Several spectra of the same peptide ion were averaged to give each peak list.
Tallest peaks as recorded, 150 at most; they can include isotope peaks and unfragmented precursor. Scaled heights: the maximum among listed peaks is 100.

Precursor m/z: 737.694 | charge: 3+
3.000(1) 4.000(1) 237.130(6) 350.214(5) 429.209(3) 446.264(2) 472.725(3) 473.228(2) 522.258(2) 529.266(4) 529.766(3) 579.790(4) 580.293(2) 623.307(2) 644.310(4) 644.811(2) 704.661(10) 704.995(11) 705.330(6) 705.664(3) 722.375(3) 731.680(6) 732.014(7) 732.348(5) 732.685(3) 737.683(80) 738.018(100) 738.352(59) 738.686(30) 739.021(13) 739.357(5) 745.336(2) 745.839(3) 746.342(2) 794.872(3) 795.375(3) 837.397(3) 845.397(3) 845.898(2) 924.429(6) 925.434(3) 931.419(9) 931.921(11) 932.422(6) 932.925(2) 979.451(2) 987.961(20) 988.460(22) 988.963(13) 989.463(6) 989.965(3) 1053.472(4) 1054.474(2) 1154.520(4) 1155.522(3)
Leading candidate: VHLGDTPHSLTESDFESLAR [confident]
Chemical formula: C95H147N27O34
Intensity explained: 96%
Bonds covered: 13 of 19
Fragment matches: 446.264 y4+ | 722.375 y6+ | 837.397 y7+ | 924.429 y8+ | 1053.472 y9+ | 1154.520 y10+ | 794.872 y14++ | 845.397 y15++ | 931.419 y17++ | 987.961 y18++ | 704.661 y19+++ | 237.130 b2+ | 350.214 b3+ | 522.258 b5+ | 623.307 b6+ | 429.209 b8++ | 472.725 b9++ | 529.266 b10++ | 579.790 b11++ | 644.310 b12++ | 745.336 b14++ | 979.451 y18-NH3++ | 731.680 precursor-H2O+++ | 737.683 precursor+++ | 473.228 b9++ isotope | 529.766 b10++ isotope | 580.293 b11++ isotope | 644.811 b12++ isotope | 704.995 y19+++ isotope | 705.330 y19+++ 2nd isotope | 705.664 y19+++ 3rd isotope | 732.014 precursor-H2O+++ isotope | 732.348 precursor-H2O+++ 2nd isotope | 732.685 precursor-H2O+++ 3rd isotope | 738.018 precursor+++ isotope | 738.352 precursor+++ 2nd isotope | 738.686 precursor+++ 3rd isotope | 745.839 b14++ isotope | 746.342 b14++ 2nd isotope | 795.375 y14++ isotope | 845.898 y15++ isotope | 925.434 y8+ isotope | 931.921 y17++ isotope | 932.422 y17++ 2nd isotope | 932.925 y17++ 3rd isotope | 988.460 y18++ isotope | 988.963 y18++ 2nd isotope | 989.463 y18++ 3rd isotope | 1054.474 y9+ isotope | 1155.522 y10+ isotope

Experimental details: Source species: Zea mays. Note that fragmentation was by CID.